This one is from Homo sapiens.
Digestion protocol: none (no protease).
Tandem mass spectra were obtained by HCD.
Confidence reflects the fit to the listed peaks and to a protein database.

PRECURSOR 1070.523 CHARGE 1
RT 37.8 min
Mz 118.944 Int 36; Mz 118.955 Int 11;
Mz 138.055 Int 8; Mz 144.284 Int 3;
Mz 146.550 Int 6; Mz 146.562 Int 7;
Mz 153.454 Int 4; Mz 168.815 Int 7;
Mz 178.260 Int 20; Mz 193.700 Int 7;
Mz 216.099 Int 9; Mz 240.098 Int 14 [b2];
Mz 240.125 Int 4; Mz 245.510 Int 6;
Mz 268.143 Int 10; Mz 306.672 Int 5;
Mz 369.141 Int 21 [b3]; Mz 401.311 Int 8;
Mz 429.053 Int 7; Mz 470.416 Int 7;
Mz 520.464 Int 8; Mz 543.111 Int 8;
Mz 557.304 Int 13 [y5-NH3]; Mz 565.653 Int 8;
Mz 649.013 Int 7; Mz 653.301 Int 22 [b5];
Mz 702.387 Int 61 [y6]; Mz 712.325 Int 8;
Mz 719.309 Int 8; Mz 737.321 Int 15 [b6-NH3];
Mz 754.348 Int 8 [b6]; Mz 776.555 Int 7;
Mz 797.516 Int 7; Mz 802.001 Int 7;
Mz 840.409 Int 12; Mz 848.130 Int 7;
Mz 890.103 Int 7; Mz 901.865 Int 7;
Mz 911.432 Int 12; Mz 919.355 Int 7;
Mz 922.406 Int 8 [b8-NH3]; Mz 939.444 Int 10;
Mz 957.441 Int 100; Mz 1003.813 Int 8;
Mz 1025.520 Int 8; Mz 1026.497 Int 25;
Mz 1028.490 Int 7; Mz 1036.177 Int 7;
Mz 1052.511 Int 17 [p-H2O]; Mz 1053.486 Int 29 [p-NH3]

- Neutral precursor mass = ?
  (m/z − 1.00728) × 1 = 1069.516 Da.

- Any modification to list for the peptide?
  Yes, list cyclisation to pyroglutamate on the N-terminus.

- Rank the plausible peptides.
  1) (pyro)-QQEQRTNAL (99%)

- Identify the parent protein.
  Protein Daple (CCDC88C, Q9P219), residues 1238 to 1246.